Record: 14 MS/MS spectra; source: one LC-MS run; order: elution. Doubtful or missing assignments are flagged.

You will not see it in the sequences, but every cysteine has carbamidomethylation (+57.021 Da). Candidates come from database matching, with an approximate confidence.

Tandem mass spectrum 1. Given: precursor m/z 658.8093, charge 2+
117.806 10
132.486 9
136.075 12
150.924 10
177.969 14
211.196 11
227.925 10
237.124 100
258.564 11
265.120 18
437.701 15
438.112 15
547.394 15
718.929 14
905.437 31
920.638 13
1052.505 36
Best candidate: TYFSNNTNDIK, tentative, 60%; another sequence or form, tentative, 40%
Neutral mass: 1315.604 Da
Labelled peaks:
- 136.08: Imm-Y
- 237.12: a2
- 265.12: b2
- 905.44: y8
- 1052.51: y9

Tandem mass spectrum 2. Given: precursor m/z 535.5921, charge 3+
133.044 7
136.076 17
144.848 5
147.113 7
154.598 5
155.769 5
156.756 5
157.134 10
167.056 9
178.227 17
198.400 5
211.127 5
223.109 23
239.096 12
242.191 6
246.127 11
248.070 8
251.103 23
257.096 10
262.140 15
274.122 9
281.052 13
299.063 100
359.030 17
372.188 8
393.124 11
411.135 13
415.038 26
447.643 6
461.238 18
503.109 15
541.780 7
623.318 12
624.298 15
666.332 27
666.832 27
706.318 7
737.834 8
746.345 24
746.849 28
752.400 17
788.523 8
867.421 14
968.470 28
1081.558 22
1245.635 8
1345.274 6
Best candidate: LCSYLTDKYAQDK, confident, 99%
Modified residues: only the fixed ones
Precursor mass error: -0.5 ppm
Intensity explained: 47%
Species: Plasmodium berghei
Neutral mass: 1603.754 Da
Labelled peaks:
- 133.04: Imm-C(cam)
- 136.08: Imm-Y
- 147.11: y1
- 246.13: a2
- 262.14: y2
- 274.12: b2
- 372.19: y3-H2O
- 393.12: CSY-H2O internal
- 411.14: CSY internal
- 461.24: y4
- 624.30: y5
- 666.33: y11++
- 666.83: y11++ M+1
- 737.83: y12-NH3++
- 746.35: y12++
- 746.85: y12++ M+1
- 752.40: y6
- 867.42: y7
- 968.47: y8
- 1081.56: y9

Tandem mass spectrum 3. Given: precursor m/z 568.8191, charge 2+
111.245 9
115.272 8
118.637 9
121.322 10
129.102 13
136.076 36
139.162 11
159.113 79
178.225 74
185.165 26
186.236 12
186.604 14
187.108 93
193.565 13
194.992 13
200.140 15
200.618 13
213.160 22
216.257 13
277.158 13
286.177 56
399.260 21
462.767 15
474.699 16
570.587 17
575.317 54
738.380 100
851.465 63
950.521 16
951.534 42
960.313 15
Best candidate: SVVLYGGSNIK, fairly confident, 90%
Modified residues: none
Precursor mass error: -0.1 ppm
Intensity explained: 63%
Species: Plasmodium berghei
Neutral mass: 1135.624 Da
Labelled peaks:
- 129.10: y1-H2O
- 136.08: Imm-Y
- 159.11: a2
- 185.17: VL-CO internal
- 187.11: b2
- 213.16: VL internal
- 277.16: LY internal
- 286.18: b3
- 399.26: b4
- 575.32: y6
- 738.38: y7
- 851.47: y8

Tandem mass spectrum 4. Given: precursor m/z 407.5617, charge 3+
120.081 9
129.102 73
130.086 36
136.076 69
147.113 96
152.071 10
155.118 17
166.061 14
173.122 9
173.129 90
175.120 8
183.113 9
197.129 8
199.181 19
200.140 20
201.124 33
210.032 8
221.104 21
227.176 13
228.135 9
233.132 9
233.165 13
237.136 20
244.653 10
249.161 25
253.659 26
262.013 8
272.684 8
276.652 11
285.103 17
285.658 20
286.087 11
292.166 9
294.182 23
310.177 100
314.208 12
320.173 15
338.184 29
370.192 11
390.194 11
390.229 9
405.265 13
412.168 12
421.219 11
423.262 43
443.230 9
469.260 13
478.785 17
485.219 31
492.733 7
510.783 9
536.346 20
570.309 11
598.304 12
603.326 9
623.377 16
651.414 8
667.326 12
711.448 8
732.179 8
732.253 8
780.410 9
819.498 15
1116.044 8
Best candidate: TVHM[+15.9949]ISLLYK, confident, 99%
Modified residues: oxidation on M4
Precursor mass error: -0.2 ppm
Intensity explained: 66%
Species: Plasmodium berghei
Neutral mass: 1219.663 Da
Labelled peaks:
- 129.10: y1-H2O
- 130.09: y1-NH3
- 136.08: Imm-Y
- 147.11: y1
- 173.13: a2
- 183.11: b2-H2O
- 199.18: LL-CO internal
- 201.12: b2
- 227.18: LL internal
- 237.14: VH internal
- 285.10: HM[+15.9949] internal
- 292.17: y2-H2O
- 310.18: y2
- 314.21: ISL internal
- 320.17: b3-H2O
- 338.18: b3
- 421.22: b4-CH4SO
- 423.26: y3
- 478.79: y8-CH4SO++
- 485.22: b4
- 510.78: y8++
- 536.35: y4
- 570.31: a5
- 598.30: b5
- 623.38: y5
- 667.33: b6-H2O
- 780.41: b7-H2O
- 819.50: y7-CH4SO

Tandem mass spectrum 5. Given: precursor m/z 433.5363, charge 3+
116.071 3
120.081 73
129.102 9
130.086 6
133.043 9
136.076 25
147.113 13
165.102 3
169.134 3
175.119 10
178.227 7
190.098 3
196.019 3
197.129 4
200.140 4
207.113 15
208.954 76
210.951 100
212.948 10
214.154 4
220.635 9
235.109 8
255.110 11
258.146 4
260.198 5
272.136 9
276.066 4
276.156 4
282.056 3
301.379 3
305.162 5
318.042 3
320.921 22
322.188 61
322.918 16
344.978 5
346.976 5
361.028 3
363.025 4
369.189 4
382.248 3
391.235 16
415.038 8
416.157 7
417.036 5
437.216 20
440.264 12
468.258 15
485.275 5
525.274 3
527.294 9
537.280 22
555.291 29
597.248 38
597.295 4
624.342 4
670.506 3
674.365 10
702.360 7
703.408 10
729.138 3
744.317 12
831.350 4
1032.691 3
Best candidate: DRPVSFCDFR, confident, 99%
Modified residues: only the fixed ones
Precursor mass error: -0.2 ppm
Intensity explained: 44%
Species: Plasmodium berghei
Neutral mass: 1297.587 Da
Labelled peaks:
- 120.08: Imm-F
- 133.04: Imm-C(cam)
- 175.12: y1
- 255.11: b2-NH3
- 272.14: b2
- 305.16: y2-NH3
- 322.19: y2
- 369.19: b3
- 437.22: y3
- 440.26: a4
- 468.26: b4
- 527.29: a5
- 537.28: b5-H2O
- 555.29: b5
- 597.25: y4
- 674.37: a6
- 702.36: b6
- 744.32: y5
- 831.35: y6

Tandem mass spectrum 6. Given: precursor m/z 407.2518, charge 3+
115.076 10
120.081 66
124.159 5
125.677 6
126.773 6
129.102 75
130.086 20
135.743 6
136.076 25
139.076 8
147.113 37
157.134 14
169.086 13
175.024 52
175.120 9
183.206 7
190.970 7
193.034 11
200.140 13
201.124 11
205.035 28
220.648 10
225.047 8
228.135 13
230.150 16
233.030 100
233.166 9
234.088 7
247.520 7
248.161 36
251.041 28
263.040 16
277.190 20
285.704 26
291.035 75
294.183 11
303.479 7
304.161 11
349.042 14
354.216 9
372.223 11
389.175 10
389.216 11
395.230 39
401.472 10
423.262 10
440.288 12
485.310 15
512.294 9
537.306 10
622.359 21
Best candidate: KKDILNIFTK, confident, 99%
Modified residues: none
Precursor mass error: -0.0 ppm
Intensity explained: 34%
Species: Plasmodium berghei
Neutral mass: 1218.734 Da
Labelled peaks:
- 120.08: Imm-F
- 129.10: b2++
- 130.09: y1-NH3
- 147.11: y1
- 230.15: y2-H2O
- 248.16: y2
- 354.22: b3-H2O
- 372.22: b3
- 395.23: y3
- 485.31: b4
- 622.36: y5

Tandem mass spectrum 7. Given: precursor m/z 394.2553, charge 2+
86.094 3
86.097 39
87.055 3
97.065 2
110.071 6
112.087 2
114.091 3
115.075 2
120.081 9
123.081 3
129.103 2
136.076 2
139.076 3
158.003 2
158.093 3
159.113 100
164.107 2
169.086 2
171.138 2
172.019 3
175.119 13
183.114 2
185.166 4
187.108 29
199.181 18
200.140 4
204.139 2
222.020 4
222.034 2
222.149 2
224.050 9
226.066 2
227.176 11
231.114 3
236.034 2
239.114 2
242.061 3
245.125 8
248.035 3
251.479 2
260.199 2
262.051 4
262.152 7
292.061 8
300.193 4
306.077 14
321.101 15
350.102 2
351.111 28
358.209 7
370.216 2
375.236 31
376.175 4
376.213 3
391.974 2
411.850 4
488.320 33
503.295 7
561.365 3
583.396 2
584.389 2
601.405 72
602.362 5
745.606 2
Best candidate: SVLLLSR, confident, 98%
Modified residues: none
Precursor mass error: -0.4 ppm
Intensity explained: 65%
Species: Plasmodium berghei
Neutral mass: 786.496 Da
Labelled peaks:
- 86.10: Imm-L/I
- 112.09: Imm-R-NH3
- 158.09: y1-NH3
- 159.11: a2
- 175.12: y1
- 187.11: b2
- 199.18: LL-CO internal
- 227.18: LL internal
- 245.13: y2-NH3
- 262.15: y2
- 300.19: b3
- 358.21: y3-NH3
- 375.24: y3
- 488.32: y4
- 583.40: y5-H2O
- 601.41: y5

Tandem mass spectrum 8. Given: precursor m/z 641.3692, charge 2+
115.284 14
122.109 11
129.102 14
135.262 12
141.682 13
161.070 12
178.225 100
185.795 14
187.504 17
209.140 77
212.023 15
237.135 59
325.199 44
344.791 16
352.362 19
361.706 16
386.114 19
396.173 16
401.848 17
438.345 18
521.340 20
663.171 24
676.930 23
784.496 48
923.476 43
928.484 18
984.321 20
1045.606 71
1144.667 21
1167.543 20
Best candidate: HVNFPTQVLVK, fairly confident, 90%
Modified residues: none
Precursor mass error: -0.2 ppm
Intensity explained: 40%
Species: Plasmodium berghei
Neutral mass: 1280.724 Da
Labelled peaks:
- 129.10: y1-H2O
- 209.14: a2
- 237.14: b2
- 784.50: y7
- 923.48: b8
- 1045.61: y9
- 1144.67: y10

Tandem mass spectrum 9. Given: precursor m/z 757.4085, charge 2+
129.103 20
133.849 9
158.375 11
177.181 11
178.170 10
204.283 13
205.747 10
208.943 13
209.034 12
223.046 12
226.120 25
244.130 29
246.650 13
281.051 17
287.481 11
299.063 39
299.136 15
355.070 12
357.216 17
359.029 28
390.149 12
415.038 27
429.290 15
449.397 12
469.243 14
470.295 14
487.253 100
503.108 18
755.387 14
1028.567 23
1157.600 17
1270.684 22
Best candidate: DKIEDSILLPNEK, fairly confident, 90%
Modified residues: none
Precursor mass error: -0.7 ppm
Intensity explained: 43%
Species: Plasmodium berghei
Neutral mass: 1512.802 Da
Labelled peaks:
- 129.10: y1-H2O
- 226.12: b2-H2O
- 244.13: b2
- 357.22: b3
- 469.24: y4-H2O
- 487.25: y4
- 1028.57: y9
- 1157.60: y10
- 1270.68: y11

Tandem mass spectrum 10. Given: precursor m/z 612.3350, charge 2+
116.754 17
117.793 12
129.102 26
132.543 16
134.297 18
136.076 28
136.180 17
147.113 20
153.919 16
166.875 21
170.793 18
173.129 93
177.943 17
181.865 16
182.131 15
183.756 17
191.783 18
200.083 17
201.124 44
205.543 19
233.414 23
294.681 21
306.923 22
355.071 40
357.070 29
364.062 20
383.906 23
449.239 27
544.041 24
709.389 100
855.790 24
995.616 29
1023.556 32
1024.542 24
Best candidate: SLTNVFISSQK, fairly confident, 90%
Modified residues: none
Precursor mass error: -0.2 ppm
Intensity explained: 38%
Species: Plasmodium berghei
Neutral mass: 1222.655 Da
Labelled peaks:
- 129.10: y1-H2O
- 147.11: y1
- 173.13: a2
- 201.12: b2
- 449.24: y4
- 709.39: y6
- 1023.56: y9

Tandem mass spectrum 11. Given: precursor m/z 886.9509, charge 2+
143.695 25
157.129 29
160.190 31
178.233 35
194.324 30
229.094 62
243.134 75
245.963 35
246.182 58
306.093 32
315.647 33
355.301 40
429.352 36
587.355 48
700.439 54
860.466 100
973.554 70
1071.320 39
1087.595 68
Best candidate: IENNNTNLCLNNIVK, confident, 99%
Modified residues: only the fixed ones
Precursor mass error: -0.8 ppm
Intensity explained: 59%
Species: Plasmodium berghei
Neutral mass: 1771.887 Da
Labelled peaks:
- 229.09: NN internal
- 243.13: b2
- 246.18: y2
- 587.36: y5
- 700.44: y6
- 860.47: y7
- 973.55: y8
- 1087.60: y9

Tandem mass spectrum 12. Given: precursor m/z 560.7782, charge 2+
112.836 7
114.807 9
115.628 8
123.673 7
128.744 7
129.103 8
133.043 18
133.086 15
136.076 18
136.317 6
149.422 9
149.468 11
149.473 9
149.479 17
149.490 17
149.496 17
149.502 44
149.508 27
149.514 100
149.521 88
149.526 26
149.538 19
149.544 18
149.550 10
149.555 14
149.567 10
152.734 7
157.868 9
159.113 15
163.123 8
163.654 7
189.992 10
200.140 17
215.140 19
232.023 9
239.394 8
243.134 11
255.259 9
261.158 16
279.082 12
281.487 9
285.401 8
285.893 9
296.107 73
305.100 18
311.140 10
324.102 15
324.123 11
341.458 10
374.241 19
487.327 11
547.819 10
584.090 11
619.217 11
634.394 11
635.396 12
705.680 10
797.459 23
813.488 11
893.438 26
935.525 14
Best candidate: CYYFLLNK, confident, 99%
Modified residues: only the fixed ones
Precursor mass error: -0.4 ppm
Intensity explained: 21%
Species: Plasmodium berghei
Neutral mass: 1119.542 Da
Labelled peaks:
- 129.10: y1-H2O
- 133.04: a1
- 136.08: Imm-Y
- 261.16: y2
- 296.11: a2
- 324.10: b2
- 374.24: y3
- 487.33: y4
- 634.39: y5
- 797.46: y6

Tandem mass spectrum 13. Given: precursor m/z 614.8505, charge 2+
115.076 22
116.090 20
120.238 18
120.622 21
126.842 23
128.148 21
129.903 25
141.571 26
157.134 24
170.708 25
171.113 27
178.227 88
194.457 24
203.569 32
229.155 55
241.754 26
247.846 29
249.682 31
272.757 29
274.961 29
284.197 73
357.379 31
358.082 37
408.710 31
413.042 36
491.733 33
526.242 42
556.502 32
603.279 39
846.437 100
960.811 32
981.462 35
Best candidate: GLLVPINYDPK, fairly confident, 90%
Modified residues: none
Precursor mass error: +0.1 ppm
Intensity explained: 18%
Species: Plasmodium berghei
Neutral mass: 1227.686 Da
Labelled peaks:
- 171.11: b2
- 284.20: b3
- 846.44: y7

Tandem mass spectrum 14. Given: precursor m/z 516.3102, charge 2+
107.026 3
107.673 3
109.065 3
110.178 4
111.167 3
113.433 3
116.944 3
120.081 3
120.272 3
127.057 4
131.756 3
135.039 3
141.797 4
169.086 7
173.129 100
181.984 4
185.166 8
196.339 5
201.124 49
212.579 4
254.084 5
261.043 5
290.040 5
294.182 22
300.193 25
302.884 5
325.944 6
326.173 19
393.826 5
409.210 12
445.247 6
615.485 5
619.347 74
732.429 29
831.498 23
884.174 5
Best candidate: SIVIPIDFK, confident, 99%
Modified residues: none
Precursor mass error: -0.4 ppm
Intensity explained: 76%
Species: Plasmodium berghei
Neutral mass: 1030.606 Da
Labelled peaks:
- 120.08: Imm-F
- 173.13: a2
- 201.12: b2
- 294.18: y2
- 300.19: b3
- 326.17: PID internal
- 409.21: y3
- 619.35: y5
- 732.43: y6
- 831.50: y7

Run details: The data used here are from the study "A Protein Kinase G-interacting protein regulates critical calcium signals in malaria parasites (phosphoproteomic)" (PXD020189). The sample originates from Plasmodium berghei ANKA. Conditions of this sample: strain: ANKA. The sample was digested using trypsin. MS instrument: Orbitrap Fusion Lumos.